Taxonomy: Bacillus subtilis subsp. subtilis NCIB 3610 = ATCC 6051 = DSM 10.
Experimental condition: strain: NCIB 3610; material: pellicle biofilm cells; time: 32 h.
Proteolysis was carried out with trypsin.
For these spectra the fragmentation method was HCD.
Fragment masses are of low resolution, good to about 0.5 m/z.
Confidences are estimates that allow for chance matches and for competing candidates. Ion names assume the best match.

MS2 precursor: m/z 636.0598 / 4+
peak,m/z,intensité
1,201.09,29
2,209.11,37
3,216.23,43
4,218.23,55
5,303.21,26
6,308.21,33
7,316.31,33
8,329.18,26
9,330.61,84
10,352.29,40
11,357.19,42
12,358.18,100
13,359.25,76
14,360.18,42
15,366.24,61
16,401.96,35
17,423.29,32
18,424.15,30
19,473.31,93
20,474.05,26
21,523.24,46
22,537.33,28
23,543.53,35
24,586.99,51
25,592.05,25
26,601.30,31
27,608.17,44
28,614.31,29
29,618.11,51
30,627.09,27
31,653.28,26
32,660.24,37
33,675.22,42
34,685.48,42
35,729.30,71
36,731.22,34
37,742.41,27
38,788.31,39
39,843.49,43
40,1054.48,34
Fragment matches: 218.23 = y2; 675.22 = y6; 788.31 = y7; 1054.48 = y9; 685.48 = y12 2+; 742.41 = y13 2+; 216.23 = b2; 523.24 = b5; 660.24 = b6; 330.61 = b6 2+; 731.22 = b7; 366.24 = b7 2+; 473.31 = b9 2+; 586.99 = b11 2+; 201.09 = y2-NH3; 329.18 = y3-H2O
Assignment: TNAHVHAVDINPAM(+15.99)HEIAQEEAK
How sure: 99%
PTMs: oxidation on M14
Elemental formula: C107H169N33O37S
Share of listed intensity explained: 44%
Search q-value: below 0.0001
Organism: Bacillus subtilis
Measured neutral mass: 2540.210 Da